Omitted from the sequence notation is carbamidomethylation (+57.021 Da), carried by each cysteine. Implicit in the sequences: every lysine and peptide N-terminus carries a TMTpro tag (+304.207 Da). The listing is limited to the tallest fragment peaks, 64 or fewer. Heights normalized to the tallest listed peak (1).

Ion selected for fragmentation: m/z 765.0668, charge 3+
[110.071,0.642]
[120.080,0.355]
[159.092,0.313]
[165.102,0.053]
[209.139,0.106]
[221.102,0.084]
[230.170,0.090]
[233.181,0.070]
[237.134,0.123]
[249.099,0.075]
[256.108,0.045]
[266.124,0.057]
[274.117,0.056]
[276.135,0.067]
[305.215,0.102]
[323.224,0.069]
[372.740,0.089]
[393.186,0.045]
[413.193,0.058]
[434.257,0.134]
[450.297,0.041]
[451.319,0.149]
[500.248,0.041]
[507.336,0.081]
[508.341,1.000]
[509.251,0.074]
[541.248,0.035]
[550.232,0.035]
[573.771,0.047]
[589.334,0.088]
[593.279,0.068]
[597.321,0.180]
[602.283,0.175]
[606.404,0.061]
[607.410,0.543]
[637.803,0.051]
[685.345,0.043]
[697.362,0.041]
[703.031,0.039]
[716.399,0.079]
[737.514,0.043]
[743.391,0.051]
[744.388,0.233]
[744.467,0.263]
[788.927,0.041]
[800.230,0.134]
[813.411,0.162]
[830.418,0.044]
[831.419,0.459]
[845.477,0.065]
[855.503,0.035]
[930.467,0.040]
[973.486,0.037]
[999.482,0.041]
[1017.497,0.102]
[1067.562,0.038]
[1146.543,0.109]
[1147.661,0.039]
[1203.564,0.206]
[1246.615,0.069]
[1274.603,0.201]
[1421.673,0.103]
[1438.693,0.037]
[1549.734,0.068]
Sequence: EYFSWEGAFQHVGK
Est. probability: 0.99
Lower-ranked matches: n/a
Mods: only the fixed ones; Molecular formula: C96[13C]14H155N21[15N]4O28; Mass error: -1.7 ppm; Share of listed intensity explained: 77%; Bond coverage: 13 of 13; Organism: Homo sapiens; Measured neutral mass: 2292.179 Da; Stretches of unproven order: none
Peaks accounted for: immonium H at 110.071 | immonium F at 120.080 | immonium W at 159.092 | int(HV-CO) at 209.139 | int(HV) at 237.134 | int(SW-H2O) at 256.108 | int(QH) at 266.124 | int(SW) at 274.117 | int(FQ) at 276.135 | tag ion at 305.215 | y4++ at 372.740 | int(FQH) at 413.193 | b1 at 434.257 | y1 at 451.319 | y2 at 508.341 | int(FSWE) at 550.232 | b2 at 597.321 | y3 at 607.410 | a3 at 716.399 | b3 at 744.388 | y4 at 744.467 | b4-H2O at 813.411 | b4 at 831.419 | y5-NH3 at 855.503 | y13++ at 930.467 | b5-H2O at 999.482 | b5 at 1017.497 | b6 at 1146.543 | y8 at 1147.661 | b7 at 1203.564 | a8 at 1246.615 | b8 at 1274.603 | b9 at 1421.673 | b10 at 1549.734

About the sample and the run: Sample origin: Homo sapiens. Sample conditions: run type: fraction series; material: spinal cord tissue; extract: high-pH reversed-phase peptide fraction; fraction: 05. Peptides were produced with trypsin as the protease. The peptide ions were fragmented by HCD; the mass spectrometer was Orbitrap Astral.